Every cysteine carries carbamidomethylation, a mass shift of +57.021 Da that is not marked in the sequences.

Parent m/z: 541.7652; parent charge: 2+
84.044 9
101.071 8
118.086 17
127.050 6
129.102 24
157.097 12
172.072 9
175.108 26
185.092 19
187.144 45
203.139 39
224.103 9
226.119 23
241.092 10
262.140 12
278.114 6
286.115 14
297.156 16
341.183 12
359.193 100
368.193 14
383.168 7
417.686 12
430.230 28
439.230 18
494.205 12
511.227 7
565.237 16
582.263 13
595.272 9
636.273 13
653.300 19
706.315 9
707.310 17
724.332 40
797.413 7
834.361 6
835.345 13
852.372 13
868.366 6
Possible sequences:
1) GGGNPQAAAPSGV (confidence 99%)
Molecular formula: C44H71N15O17
Calculated mass: 1081.5152 Da
Intensity explained: 70%
Bonds covered: 10 of 12
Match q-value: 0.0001
Protein match: ATP-dependent Clp protease proteolytic subunit (KIW84_065795, A0A9D5AAQ2)
Residues: 356-368
Species: Pisum sativum
Precursor neutral mass: 1081.516 Da
Order not shown by the fragments: none
Ions assigned: 84.044 Imm-Q-NH3, 101.071 Imm-Q, 118.086 y1, 157.097 y2-H2O, 172.072 b3, 175.108 y2, 185.092 int. PS, 226.119 int. PQ, 262.140 y3, 286.115 b4, 297.156 int. PQA, 341.183 y4-H2O, 359.193 y4, 368.193 int. PQAA, 383.168 b5, 430.230 y5, 439.230 int. PQAAA, 494.205 b6-NH3, 511.227 b6, 565.237 b7-NH3, 582.263 b7, 636.273 b8-NH3, 653.300 b8, 707.310 b9-NH3, 724.332 b9, 797.413 y9

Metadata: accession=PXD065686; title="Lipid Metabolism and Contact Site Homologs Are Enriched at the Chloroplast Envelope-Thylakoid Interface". The sample is from Lathyrus oleraceus. The sample: material: chloroplast membrane fraction; extract: sucrose gradient membrane fraction, in-gel tryptic digest. Protease used: trypsin. What were the spectra measured on? Orbitrap Eclipse.